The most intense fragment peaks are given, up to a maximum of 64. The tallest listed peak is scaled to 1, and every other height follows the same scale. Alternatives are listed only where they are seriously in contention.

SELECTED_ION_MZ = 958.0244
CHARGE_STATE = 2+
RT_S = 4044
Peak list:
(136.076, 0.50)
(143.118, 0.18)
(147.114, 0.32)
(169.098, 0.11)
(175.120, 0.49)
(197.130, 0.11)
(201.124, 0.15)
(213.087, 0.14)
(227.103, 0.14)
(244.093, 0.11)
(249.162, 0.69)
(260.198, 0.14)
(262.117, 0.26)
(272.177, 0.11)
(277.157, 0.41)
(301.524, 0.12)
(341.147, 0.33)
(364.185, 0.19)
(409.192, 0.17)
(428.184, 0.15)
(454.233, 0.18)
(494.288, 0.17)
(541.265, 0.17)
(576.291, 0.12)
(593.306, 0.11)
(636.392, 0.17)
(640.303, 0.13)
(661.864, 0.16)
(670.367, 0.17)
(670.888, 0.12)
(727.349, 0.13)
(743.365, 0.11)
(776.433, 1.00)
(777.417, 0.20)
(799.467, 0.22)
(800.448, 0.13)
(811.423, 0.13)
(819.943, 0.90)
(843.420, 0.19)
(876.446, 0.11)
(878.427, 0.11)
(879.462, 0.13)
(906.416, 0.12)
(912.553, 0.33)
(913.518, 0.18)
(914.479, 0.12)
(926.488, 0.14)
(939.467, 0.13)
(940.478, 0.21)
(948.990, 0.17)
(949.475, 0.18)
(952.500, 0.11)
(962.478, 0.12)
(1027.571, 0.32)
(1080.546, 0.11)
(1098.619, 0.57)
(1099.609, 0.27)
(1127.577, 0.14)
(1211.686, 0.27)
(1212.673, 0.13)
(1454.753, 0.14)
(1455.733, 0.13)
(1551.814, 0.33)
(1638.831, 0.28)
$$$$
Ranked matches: {"YISPDQLADLYK(+14.02)SFIK": 0.85, "something unlisted": 0.15}
Modifications: methylation on K12
Formula: C91H139N19O26
Precursor error: +10.6 ppm
Matched intensity: 55%
From protein: Alpha-enolase (ENO1, P06733)
Protein positions: 270-285
Taxon: Homo sapiens
Observed mass: 1914.034 Da
Annotated peaks:
136.076 → immonium Y
147.114 → y1
201.124 → internal-IS
213.087 → internal-PD
244.093 → internal-DQ
249.162 → a2
260.198 → y2
277.157 → b2
341.147 → internal-PDQ
364.185 → b3
494.288 → y4
661.864 → y11-NH3^2
776.433 → y13^2
799.467 → y6
811.423 → y14-NH3^2
819.943 → y14^2
876.446 → b15-NH3^2
912.553 → y7
1027.571 → y8
1098.619 → y9
1211.686 → y10
1551.814 → y13
1638.831 → b14-NH3

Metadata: The sample under study is from Homo sapiens. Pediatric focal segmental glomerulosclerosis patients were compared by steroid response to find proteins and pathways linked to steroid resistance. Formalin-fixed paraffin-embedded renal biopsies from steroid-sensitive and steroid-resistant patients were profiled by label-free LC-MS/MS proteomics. The sample: material: kidney biopsy, formalin-fixed paraffin-embedded; clinical group: focal segmental glomerulosclerosis (children). Digest: trypsin. Recorded with HCD fragmentation (instrument: Q Exactive HF).